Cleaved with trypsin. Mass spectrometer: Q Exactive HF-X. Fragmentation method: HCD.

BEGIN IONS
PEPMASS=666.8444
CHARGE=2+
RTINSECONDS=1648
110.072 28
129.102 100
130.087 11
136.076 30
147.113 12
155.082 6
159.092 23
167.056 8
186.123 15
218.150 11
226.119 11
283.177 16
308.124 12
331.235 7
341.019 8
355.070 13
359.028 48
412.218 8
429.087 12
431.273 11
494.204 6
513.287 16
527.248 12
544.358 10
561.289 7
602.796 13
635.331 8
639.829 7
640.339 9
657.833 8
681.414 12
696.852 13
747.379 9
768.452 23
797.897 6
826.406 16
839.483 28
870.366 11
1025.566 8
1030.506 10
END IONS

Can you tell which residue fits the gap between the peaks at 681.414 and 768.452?
The difference is 87.038, which corresponds to serine (S), residue mass 87.032.

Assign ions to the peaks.
mz,ion
110.072,Imm-H
129.102,y1-H2O
130.087,y1-NH3
136.076,Imm-Y
147.113,y1
159.092,Imm-W
308.124,b3
431.273,y4
494.204,b4
513.287,y9++
544.358,y5
657.833,parent-H2O++
681.414,y6
768.452,y7
839.483,y8
1025.566,y9

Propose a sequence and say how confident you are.
SGYWASHLAGRK
Chance of being right: 0.99